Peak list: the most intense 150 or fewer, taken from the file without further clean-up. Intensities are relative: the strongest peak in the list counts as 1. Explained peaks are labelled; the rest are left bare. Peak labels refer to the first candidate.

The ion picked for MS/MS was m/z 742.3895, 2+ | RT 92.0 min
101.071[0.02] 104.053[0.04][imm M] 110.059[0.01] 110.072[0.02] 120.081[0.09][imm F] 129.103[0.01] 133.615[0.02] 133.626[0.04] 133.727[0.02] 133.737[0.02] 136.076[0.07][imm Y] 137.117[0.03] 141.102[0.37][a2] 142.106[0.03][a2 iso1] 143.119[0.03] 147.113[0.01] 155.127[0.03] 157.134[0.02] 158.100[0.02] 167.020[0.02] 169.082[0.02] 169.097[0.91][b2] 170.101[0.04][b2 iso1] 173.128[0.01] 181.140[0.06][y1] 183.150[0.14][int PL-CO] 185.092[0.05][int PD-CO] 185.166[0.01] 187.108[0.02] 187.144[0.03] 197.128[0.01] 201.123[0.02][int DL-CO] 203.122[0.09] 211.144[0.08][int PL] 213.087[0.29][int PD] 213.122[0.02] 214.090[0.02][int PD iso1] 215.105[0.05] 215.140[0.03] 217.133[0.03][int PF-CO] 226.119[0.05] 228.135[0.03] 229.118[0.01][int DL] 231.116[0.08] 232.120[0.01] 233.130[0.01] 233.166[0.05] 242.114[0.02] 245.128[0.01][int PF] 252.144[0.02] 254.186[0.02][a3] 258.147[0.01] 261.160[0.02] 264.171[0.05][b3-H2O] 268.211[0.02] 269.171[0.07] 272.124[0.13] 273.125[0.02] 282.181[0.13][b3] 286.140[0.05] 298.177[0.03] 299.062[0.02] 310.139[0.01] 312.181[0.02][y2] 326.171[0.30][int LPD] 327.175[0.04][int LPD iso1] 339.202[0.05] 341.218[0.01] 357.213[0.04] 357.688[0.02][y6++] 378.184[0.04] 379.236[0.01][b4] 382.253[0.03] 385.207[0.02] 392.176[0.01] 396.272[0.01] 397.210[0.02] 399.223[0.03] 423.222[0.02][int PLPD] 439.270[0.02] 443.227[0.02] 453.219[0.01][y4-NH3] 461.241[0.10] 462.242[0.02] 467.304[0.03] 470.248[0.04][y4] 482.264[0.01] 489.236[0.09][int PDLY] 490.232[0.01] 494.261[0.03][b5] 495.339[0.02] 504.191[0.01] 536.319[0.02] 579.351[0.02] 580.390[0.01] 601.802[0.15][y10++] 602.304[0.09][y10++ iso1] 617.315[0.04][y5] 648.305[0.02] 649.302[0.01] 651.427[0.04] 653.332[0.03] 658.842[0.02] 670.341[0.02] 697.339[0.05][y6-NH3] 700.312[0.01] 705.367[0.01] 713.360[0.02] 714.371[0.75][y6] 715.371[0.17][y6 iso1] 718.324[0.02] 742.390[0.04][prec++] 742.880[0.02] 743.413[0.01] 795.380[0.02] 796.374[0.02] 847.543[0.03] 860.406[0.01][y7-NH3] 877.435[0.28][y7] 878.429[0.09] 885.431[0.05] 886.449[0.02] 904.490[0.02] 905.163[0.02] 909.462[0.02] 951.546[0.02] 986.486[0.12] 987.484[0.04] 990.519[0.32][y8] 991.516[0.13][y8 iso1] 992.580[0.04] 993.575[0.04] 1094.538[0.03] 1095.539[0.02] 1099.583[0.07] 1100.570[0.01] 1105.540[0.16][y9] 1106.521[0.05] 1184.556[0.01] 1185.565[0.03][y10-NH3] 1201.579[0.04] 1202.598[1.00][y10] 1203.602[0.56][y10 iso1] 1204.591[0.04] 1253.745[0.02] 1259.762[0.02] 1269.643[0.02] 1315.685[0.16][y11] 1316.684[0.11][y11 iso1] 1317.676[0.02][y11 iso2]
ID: APLPDLYPFGTMR[+6.0201] (confidence 99%)
Theoretical neutral mass: 1482.7637 Da | Precursor error: +0.5 ppm | Precursor neutral mass: 1482.764 Da | Order taken from the database: A1-P2, G10-T11

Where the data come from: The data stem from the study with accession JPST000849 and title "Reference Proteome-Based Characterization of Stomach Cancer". The sample was obtained from Homo sapiens. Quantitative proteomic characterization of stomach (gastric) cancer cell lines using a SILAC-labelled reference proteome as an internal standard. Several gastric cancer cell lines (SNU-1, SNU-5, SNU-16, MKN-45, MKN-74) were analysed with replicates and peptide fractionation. The sample: strain: SNU-1; material: cells; health: stomach cancer; fraction: fraction 7. Proteins were cut into peptides with trypsin. How were the spectra acquired? On Q Exactive, using HCD.